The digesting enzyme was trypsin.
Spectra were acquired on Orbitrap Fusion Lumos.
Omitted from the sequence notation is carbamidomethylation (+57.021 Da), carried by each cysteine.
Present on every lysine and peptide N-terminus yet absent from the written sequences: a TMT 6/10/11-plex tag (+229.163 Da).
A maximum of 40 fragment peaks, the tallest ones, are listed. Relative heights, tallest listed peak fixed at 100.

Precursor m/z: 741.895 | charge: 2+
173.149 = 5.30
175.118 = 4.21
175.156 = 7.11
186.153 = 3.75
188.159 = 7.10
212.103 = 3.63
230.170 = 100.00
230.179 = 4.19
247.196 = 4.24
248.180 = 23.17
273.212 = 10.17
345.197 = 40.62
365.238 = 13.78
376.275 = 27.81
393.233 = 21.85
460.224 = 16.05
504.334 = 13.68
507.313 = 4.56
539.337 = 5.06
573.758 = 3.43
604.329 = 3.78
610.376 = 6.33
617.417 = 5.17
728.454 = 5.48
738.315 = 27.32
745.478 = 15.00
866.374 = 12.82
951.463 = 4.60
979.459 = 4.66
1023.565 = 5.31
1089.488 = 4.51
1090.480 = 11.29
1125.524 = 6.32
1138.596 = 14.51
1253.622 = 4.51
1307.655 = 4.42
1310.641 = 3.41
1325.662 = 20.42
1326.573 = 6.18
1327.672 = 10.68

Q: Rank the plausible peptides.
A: N(deam)DYDQLQK
Chance of being right: 0.99

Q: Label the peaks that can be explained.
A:
230.170 cleaved tag
345.197 b1
376.275 y1
460.224 b2
504.334 y2
617.417 y3
728.454 y4-NH3
738.315 b4
745.478 y4
866.374 b5
951.463 a6
979.459 b6
1023.565 y6
1090.480 b7-NH3
1138.596 y7

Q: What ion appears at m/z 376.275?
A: mz=376.275; ion=y1; description=the last residue (K), charge 1+